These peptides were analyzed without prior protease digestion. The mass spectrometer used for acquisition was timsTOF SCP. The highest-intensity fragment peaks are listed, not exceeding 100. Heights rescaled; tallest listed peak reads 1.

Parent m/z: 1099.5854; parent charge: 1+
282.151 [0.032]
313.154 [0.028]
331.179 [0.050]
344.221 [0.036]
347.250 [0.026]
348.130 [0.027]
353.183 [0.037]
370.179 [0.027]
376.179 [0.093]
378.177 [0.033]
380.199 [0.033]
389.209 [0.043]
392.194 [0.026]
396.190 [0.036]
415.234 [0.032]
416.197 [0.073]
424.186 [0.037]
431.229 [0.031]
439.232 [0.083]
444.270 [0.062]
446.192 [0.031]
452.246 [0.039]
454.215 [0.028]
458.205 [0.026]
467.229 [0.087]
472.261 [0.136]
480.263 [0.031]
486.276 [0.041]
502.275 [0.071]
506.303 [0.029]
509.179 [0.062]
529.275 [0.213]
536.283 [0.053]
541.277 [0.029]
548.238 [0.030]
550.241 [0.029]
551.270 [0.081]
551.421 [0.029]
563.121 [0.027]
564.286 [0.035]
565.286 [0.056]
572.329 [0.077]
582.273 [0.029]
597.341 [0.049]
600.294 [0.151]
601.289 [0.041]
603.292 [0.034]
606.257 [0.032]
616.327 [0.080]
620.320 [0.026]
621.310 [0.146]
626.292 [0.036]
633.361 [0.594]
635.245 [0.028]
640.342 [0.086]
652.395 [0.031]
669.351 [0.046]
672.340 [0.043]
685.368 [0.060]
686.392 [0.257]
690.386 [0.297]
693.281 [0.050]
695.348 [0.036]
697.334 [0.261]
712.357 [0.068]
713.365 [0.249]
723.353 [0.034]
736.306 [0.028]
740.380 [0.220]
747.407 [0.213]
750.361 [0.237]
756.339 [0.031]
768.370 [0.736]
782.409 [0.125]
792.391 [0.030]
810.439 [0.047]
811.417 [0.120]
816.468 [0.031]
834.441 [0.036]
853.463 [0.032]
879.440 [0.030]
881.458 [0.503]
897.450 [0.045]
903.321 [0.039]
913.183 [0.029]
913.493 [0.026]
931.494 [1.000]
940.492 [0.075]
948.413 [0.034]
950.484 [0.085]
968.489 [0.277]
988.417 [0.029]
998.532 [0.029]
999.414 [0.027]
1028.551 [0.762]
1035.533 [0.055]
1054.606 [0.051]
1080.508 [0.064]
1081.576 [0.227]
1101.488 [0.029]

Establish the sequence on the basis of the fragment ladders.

Taking the precursor at m/z 1099.5854 with its charge of 1+, we get a neutral mass of 1098.578 Da.

Start at 19.018 (water plus a proton) and follow the y series from the C-terminus:
y 633.361: +614.343 = a gap of unknown composition
y 690.386: +57.025 = G
y 747.407: +57.021 = G
y 834.441: +87.034 = S
y 931.494: +97.053 = P
y 1028.551: +97.057 = P
Gap from the last y ion to MH+: 71.03 = A

b series, N-terminal end first, starting from the mass of a proton (1.007):
b 353.183: +352.176 = a gap of unknown composition
b 467.229: +114.046 = perhaps N, or G + G
b 564.286: +97.057 = P
b 621.310: +57.024 = G
b 768.370: +147.060 = F
b 881.458: +113.088 = L/I
b 968.489: +87.031 = S
The last b ion falls 113.09 short of MH+ minus water, which corresponds to L/I

Matched peptide: APPSGGPGFLSI. Calculated mass: 1098.571 Da. The masses do not tell L from I, so that choice is not read from the ladders.

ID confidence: very high
Ion assignments: 282.15 is int(PPS); 353.18 is b4; 396.19 is int(PPSGG); 415.23 is int(PGFL); 439.23 is a6; 467.23 is b6; 502.28 is int(PGFLS); 536.28 is a7; 564.29 is b7; 603.29 is b8-18; 621.31 is b8; 633.36 is y6; 690.39 is y7; 740.38 is a9; 747.41 is y8; 750.36 is b9-18; 768.37 is b9; 834.44 is y9; 853.46 is a10; 881.46 is b10; 913.49 is y10-18; 931.49 is y10; 940.49 is a11; 950.48 is b11-18; 968.49 is b11; 1028.55 is y11; 1081.58 is p-18